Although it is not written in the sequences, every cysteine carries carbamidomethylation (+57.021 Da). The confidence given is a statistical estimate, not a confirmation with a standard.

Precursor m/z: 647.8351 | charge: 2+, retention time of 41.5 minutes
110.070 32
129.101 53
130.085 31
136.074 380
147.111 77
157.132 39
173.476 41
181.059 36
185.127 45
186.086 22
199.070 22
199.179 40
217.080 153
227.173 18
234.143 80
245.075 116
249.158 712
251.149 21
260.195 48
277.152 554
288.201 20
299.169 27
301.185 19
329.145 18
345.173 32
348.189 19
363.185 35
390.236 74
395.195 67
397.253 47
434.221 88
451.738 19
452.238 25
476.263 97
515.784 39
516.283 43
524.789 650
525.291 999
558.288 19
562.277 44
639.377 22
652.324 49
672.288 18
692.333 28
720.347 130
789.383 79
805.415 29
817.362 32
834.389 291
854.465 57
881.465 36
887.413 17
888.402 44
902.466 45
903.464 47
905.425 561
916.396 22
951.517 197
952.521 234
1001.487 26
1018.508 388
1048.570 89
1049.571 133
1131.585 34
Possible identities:
1. YLIANASQAESK	confident, 99%
Modifications: none
Chemical formula: C56H91N15O20
Calculated mass: 1293.6565 Da
Precursor mass error: -0.6 ppm
Measured neutral mass: 1293.656 Da
Residues whose order the peaks leave open: A6-S7
Marked peaks:
- 147.111: y1
- 234.143: y2
- 363.185: y3
- 434.221: y4
- 562.277: y5
- 720.347: y7
- 834.389: y8
- 905.425: y9
- 1018.508: y10
- 1131.585: y11
- 277.152: b2
- 390.236: b3
- 129.101: y1-H2O
- 130.085: y1-NH3
- 345.173: y3-H2O
- 817.362: y8-NH3
- 887.413: y9-H2O
- 888.402: y9-NH3
- 1001.487: y10-NH3
- 558.288: b5-NH3
- 249.158: a2
- 157.132: int IA-CO
- 185.127: int IA
- 186.086: int AN
- 199.070: int ES-H2O
- 199.179: int LI-CO
- 217.080: int ES
- 227.173: int LI
- 299.169: int IAN
- 329.145: int QAE
- 136.074: imm Y

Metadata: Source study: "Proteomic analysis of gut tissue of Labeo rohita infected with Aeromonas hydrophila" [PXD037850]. Sample organism: Labeo rohita. The sample: material: intestine tissue; treatment: vehicle (PBS injection); time: 48 hours post infection. The proteins had been digested by trypsin. Instrument and fragmentation method: Orbitrap Fusion, HCD.